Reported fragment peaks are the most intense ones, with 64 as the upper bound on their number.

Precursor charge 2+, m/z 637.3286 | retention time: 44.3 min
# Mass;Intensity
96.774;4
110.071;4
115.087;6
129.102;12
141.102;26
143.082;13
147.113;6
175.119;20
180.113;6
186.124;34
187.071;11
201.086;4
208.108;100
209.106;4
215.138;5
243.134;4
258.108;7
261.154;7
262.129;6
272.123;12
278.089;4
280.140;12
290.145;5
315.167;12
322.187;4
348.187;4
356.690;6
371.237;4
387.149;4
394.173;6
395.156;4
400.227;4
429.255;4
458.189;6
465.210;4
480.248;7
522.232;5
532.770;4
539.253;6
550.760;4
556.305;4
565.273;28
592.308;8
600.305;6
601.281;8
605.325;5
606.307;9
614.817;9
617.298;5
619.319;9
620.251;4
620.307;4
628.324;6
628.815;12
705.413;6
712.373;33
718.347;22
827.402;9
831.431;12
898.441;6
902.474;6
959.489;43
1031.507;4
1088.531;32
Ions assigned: 175.119 y1, 258.108 internal EGA, 315.167 b2, 480.248 y9 2+, 556.305 b5, 617.298 y5, 628.324 prec-H2O 2+, 628.815 prec-NH3 2+, 718.347 y6, 831.431 y7, 902.474 y8, 959.489 y9, 1088.531 y10
Possible peptides:
1) K(+57.02)EGAITANQER | 0.55
2) (+57.02)-KEGAITANQER | 0.35
The site of the modification is ambiguous.
Measured neutral mass: 1272.643 Da

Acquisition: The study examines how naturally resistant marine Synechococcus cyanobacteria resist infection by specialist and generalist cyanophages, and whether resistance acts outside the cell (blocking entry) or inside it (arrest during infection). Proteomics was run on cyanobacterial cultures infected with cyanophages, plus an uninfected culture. Recorded for this sample: organism: Synechococcus; treatment: cyanophage infection. Protease: trypsin. The measurements used Q Exactive as the mass spectrometer and HCD for fragmentation.